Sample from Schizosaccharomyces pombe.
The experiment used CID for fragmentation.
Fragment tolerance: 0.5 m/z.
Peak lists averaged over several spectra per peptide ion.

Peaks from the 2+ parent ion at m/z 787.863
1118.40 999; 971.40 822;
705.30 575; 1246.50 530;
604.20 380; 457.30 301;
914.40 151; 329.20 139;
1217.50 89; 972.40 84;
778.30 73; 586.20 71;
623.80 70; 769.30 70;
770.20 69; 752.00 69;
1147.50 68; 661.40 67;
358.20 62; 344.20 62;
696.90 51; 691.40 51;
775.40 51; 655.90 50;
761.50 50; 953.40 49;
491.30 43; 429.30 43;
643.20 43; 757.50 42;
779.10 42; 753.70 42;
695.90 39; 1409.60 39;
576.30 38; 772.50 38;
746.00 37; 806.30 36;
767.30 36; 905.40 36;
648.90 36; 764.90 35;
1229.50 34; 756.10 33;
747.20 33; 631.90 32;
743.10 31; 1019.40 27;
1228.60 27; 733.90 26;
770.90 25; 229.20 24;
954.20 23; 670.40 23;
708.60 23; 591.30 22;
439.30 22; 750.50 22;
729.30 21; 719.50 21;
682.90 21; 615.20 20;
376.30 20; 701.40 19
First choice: IDEVFGPM[Oxidation]NQVYF
P(correct): 0.99
Next best: -
Chemical formula: C73H103N15O22S
Marked peaks:
329.20 → y(2)
670.40 → y(5)
914.40 → y(7)
971.40 → y(8)
1118.40 → y(9)
1217.50 → y(10)
229.20 → b(2)
358.20 → b(3)
457.30 → b(4)
604.20 → b(5)
661.40 → b(6)
905.40 → b(8)
1019.40 → b(9)
1147.50 → b(10)
1246.50 → b(11)
1409.60 → b(12)
953.40 → y(8)-H2O
439.30 → b(4)-H2O
586.20 → b(5)-H2O
643.20 → b(6)-H2O
1228.60 → b(11)-H2O
1229.50 → b(11)-NH3
429.30 → a(4)
576.30 → a(5)
972.40 → y(8) isotope